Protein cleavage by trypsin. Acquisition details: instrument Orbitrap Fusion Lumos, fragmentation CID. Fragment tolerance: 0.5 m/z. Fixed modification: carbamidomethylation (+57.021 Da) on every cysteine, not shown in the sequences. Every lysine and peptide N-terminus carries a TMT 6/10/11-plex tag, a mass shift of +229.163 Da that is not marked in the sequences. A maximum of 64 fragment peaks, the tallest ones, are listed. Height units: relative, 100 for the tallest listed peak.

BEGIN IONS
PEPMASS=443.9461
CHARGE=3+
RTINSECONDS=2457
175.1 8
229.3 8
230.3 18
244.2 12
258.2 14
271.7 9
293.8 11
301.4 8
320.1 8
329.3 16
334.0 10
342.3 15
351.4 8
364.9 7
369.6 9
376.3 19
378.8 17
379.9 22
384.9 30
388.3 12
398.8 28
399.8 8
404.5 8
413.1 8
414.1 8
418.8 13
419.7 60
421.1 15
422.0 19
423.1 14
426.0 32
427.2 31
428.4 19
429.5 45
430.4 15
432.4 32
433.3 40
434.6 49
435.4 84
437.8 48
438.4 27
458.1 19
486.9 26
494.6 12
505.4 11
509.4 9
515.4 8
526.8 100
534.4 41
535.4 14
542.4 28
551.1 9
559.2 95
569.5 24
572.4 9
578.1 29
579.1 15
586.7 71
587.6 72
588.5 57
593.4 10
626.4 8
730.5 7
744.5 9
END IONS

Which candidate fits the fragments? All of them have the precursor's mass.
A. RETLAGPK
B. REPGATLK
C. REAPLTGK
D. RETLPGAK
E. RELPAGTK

Choose C, REAPLTGK.

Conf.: 0.95
Annotated peaks:
| m/z | ion |
|---|---|
| 258.2 | b2++ |
| 293.8 | b3++ |
| 342.3 | b4++ |
| 376.3 | y1 |
| 398.8 | b5++ |
| 433.3 | y2 |
| 515.4 | b2 |
| 534.4 | y3 |
| 535.4 | y3 iso1 |
| 744.5 | y5 |